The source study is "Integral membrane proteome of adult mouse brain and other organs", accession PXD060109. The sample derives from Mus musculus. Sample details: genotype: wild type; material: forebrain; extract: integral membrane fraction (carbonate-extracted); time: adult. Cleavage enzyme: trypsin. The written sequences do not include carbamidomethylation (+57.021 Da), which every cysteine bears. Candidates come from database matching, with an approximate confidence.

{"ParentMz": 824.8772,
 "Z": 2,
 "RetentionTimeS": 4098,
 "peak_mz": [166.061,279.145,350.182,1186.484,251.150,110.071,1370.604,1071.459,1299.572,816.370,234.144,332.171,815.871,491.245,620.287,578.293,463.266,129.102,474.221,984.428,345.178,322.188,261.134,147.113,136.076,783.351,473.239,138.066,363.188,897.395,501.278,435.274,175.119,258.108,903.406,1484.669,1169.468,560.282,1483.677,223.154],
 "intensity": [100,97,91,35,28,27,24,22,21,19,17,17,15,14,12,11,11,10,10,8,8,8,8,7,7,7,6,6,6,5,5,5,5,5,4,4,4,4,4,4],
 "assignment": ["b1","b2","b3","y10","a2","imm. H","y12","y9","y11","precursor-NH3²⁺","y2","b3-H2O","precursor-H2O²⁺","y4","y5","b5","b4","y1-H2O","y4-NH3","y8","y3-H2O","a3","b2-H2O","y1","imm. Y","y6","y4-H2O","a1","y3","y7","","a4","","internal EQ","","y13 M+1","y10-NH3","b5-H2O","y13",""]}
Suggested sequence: (fo)-HLAIDSSNYEQESK
Match confidence: 0.90
Chemical formula: C69H105N19O28
Calculated monoisotopic mass: 1647.7376 Da
Precursor mass error: +1.3 ppm
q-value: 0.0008
From protein: Metabotropic glutamate receptor 3 (Grm3, Q9QYS2)
Position in protein: 376-389
Organism: Mus musculus